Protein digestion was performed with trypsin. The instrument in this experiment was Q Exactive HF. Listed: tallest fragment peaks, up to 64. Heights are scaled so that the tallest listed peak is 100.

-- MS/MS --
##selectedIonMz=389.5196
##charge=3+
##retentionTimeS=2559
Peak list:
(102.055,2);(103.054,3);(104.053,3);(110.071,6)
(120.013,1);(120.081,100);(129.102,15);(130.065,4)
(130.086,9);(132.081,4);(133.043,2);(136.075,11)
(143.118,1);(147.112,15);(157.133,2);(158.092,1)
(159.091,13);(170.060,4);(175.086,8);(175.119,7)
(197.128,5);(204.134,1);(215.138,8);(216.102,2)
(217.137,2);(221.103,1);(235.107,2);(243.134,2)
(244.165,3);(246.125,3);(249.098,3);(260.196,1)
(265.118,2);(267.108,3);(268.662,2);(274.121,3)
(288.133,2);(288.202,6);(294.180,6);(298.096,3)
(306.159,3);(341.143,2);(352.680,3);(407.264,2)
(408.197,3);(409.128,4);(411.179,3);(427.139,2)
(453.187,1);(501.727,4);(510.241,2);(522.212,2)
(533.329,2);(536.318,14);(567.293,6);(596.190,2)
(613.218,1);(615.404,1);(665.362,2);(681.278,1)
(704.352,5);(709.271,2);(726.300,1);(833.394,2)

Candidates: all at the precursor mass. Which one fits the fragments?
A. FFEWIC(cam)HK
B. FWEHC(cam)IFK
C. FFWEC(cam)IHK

Option B. Match counts for b and y ions: 2 for A, 9 for B and 2 for C.

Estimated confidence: 99%
Explained peaks: 120.081: imm(F) | 129.102: y1-H2O | 147.112: y1 | 159.091: imm(W) | 130.086: y1-NH3 | 110.071: imm(H) | 567.293: y4 | 294.180: y2 | 704.352: y5 | 409.128: internal-EHC(cam)-H2O | 408.197: y6-H2O++ | 298.096: internal-HC(cam) | 352.680: y5++ | 306.159: a2 | 249.098: internal-EH-H2O | 411.179: internal-HC(cam)I | 246.125: internal-C(cam)I-CO | 274.121: internal-C(cam)I | 267.108: internal-EH | 427.139: internal-EHC(cam) | 833.394: y6 | 133.043: imm(C(cam)) | 510.241: y7++ | 407.264: y3 | 102.055: imm(E) | 204.134: y3++ | 453.187: internal-WEH | 613.218: internal-WEHC(cam)